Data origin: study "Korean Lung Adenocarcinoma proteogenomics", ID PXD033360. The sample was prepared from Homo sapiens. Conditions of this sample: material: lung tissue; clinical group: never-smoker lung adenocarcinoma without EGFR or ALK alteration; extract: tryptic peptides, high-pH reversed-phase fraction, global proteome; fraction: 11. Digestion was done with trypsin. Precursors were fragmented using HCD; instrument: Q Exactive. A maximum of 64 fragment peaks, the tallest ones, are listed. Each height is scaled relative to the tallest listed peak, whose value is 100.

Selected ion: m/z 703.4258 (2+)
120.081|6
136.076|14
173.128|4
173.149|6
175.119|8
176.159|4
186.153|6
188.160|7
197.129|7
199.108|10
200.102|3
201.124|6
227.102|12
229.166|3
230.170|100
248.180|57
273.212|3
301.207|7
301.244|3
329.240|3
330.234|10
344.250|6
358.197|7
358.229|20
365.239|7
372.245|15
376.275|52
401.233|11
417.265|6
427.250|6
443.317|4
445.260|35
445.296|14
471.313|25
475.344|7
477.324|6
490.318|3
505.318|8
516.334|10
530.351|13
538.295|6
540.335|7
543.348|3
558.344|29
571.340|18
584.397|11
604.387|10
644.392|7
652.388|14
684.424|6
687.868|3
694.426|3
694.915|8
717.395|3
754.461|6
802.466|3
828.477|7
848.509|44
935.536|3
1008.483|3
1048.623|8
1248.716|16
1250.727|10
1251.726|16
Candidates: {"[TMT6plex]-QSLPVFEK[TMT6plex]": "99%"}
Theoretical neutral mass: 1404.8382 Da
Precursor error: -0.9 ppm
Share of listed intensity explained: 48%
Bond coverage: 6 of 7
Source protein: 3'-5' RNA helicase YTHDC2 (YTHDC2, Q9H6S0)
Position in protein: 191-198
Species: Homo sapiens
Observed mass: 1404.837 Da
Residues the ladder does not order: P4-V5
Marked peaks: 230.170 [whole tag], 376.275 [y1], 848.509 [y5], 445.260 [b2], 558.344 [b3], 358.229 [b1], 652.388 [y3], 530.351 [a3], 330.234 [a1], 1048.623 [y7], 694.915 [parent-NH3++], 505.318 [y2], 540.335 [b3-H2O], 754.461 [b5], 417.265 [a2], 427.250 [b2-H2O], 120.081 [imm. F], 694.426 [parent-H2O++]